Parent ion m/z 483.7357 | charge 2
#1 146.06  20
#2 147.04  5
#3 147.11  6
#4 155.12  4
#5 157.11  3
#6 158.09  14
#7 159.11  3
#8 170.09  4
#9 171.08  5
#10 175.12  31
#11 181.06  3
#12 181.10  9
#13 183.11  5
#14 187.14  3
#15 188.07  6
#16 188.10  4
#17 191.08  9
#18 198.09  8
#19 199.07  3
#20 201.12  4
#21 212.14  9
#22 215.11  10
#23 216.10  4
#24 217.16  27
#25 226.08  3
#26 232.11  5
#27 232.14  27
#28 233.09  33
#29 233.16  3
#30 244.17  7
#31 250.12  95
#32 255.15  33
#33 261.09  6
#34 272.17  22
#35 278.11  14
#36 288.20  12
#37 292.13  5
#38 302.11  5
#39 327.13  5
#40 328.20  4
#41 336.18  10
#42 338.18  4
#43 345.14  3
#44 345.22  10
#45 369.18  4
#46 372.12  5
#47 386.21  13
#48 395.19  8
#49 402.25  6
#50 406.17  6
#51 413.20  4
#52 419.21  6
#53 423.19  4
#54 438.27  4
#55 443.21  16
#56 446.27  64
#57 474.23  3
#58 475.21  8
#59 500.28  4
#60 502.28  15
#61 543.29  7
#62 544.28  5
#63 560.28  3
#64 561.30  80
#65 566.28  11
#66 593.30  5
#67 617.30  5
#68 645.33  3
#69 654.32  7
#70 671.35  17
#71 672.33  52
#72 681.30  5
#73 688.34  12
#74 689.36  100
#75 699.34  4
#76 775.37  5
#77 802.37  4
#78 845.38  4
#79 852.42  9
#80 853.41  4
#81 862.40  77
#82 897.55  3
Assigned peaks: 175.12 y1 +R, 561.30 y5, 689.36 y6 +Q, 852.42 y7 +Y, 278.11 b2 +NY, 406.17 b3 +Q, 157.11 y1-H2O, 158.09 y1-NH3, 543.29 y5-H2O, 544.28 y5-NH3, 671.35 y6-H2O, 672.33 y6-NH3, 336.18 y6-H2O 2+, 261.09 b2-NH3, 250.12 a2, 188.10 int(QS-CO), 198.09 int(QS-H2O), 216.10 int(QS), 292.13 int(YQ)
Candidates:
1. NYQSPTTR	high
Modified residues: none; Calculated mass: 965.4567 Da; Error: +0.2 ppm; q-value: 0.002; Source protein: Proline-rich protein 14 (PRR14, Q9BWN1); Location: 485-492; Organism: Homo sapiens; Order not shown by the fragments: S4-T7

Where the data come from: Sample: Homo sapiens. Conditions of this sample: material: cells; extract: streptavidin pull-down of biotinylated proteins. Proteolysis: trypsin. The instrument in this experiment was Q Exactive HF. Peaks come from MaxQuant's processed lists, in which most multiply charged fragments are given as 1+.